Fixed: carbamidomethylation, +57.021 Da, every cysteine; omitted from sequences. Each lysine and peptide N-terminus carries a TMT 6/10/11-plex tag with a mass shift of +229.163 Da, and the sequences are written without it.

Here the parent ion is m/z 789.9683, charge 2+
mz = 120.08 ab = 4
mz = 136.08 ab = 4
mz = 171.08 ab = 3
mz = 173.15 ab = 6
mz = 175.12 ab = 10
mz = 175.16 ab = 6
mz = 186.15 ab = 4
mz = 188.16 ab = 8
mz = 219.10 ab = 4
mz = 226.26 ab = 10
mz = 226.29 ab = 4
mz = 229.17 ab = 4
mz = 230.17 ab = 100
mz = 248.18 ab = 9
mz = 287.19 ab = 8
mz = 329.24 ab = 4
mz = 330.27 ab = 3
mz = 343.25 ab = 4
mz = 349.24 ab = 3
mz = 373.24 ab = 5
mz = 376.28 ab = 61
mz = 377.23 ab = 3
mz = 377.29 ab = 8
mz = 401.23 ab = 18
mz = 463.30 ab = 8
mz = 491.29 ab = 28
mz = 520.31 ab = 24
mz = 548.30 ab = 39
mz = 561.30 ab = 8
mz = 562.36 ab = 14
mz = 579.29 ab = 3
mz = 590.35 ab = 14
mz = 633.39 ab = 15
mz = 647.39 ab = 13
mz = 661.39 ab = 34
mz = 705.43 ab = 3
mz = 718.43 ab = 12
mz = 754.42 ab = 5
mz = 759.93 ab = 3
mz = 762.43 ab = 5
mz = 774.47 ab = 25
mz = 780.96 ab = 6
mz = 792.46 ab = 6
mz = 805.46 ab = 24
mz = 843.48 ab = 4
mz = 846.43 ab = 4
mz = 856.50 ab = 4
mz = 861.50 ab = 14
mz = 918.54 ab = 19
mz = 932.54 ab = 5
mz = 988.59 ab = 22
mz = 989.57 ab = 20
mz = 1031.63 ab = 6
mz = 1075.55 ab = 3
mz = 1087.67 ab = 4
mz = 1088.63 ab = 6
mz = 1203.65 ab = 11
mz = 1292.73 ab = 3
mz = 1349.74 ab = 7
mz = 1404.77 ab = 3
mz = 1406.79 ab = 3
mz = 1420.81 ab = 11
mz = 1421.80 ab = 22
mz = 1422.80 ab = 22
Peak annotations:
120.08  immonium F
230.17  whole tag
287.19  b1
373.24  a2
376.28  y1
401.23  b2
520.31  a3
548.30  b3
633.39  a4
647.39  y4
661.39  b4
718.43  y5
774.47  b5
780.96  prec-H2O^2+
805.46  y6
861.50  b6
918.54  y7
932.54  b7
989.57  b8
1031.63  y8
1088.63  b9
1203.65  b10
1292.73  y10
Match: GNFILSAGVDK
Chance of being right: 0.99
Next best: none found
Mods: only the fixed ones
Formula: C66[13C]8H121N15[15N]2O20
Calculated monoisotopic mass: 1577.9183 Da
Mass error: +2.4 ppm
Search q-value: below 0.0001
From protein: F-box-like/WD repeat-containing protein TBL1XR1 (TBL1XR1, Q9BZK7)
Taxon: Homo sapiens

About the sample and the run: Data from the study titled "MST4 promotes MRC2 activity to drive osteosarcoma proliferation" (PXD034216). Material from Homo sapiens was analysed. The sample: strain: SaOS-2; material: osteosarcoma cells; tmt mix: MST4 overexpression and empty vector control, three replicates each. Proteolytic enzyme: trypsin. The fragmentation method was HCD, and the measurements were made on Orbitrap Fusion.